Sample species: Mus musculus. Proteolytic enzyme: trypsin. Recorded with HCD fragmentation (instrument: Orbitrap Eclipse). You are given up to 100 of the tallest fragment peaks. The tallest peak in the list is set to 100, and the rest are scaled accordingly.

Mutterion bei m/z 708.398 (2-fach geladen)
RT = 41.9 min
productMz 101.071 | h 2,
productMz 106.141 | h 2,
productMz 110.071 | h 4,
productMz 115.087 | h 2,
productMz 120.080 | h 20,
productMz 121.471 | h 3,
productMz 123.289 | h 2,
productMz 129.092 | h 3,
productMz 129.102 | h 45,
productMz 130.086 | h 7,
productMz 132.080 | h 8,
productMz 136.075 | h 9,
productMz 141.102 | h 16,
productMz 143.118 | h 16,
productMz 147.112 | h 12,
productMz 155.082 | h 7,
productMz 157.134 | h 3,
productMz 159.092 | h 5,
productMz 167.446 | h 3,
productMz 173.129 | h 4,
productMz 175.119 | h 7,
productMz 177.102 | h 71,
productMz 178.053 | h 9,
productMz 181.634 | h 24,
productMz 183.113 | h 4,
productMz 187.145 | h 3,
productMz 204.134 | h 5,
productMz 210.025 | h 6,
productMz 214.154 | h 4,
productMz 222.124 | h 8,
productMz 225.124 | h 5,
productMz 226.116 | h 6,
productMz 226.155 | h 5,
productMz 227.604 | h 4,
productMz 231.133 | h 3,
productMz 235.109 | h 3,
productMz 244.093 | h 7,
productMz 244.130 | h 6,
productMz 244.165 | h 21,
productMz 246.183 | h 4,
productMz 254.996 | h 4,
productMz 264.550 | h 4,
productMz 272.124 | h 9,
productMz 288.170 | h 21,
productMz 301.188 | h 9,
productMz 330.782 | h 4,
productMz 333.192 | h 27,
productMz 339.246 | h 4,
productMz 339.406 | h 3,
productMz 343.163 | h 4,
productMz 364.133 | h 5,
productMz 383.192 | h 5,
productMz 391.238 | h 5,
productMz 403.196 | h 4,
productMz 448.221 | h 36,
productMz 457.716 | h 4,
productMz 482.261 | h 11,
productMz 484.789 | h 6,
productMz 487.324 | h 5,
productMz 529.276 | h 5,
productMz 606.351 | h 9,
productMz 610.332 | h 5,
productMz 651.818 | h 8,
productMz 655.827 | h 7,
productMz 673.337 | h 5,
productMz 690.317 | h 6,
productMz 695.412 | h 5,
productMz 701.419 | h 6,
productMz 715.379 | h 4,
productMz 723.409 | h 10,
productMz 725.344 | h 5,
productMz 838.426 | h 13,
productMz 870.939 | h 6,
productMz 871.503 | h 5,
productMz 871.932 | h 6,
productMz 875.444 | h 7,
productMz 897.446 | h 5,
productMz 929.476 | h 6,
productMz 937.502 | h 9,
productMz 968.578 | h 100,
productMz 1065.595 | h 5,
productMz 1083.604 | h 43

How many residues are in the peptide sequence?
Residue count: 12.

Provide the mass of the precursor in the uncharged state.
Using (m/z − 1.00728) × 2, the mass is 1414.781 Da.

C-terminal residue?
K = lysine.

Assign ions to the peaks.
147.112 y1 +K | 246.183 y2 +V | 487.324 y4 +QL | 701.419 y6 +VD | 968.578 y9 +PGL | 484.789 y9 2+ | 1083.604 y10 +D | 606.351 y11 2+ +K | 333.192 b2 +(+57.02)-FK | 448.221 b3 +D | 715.379 b6 +PGL | 929.476 b8 +VD | 529.276 b9 2+ +Q | 129.102 y1-H2O | 130.086 y1-NH3 | 1065.595 y10-H2O | 177.102 a1 | 155.082 internal PG | 244.093 internal DQ | 244.130 internal KD | 343.163 internal VDQ | 383.192 internal DPGL | 482.261 internal PGLVD | 101.071 Imm-Q | 120.080 Imm-F

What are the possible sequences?
(+57.02)-FKDPGLVDQLVK
Conf.: strong, 85%
Alternatives: none close

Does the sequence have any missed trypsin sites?
No cut occurred after K2, so the count is 1.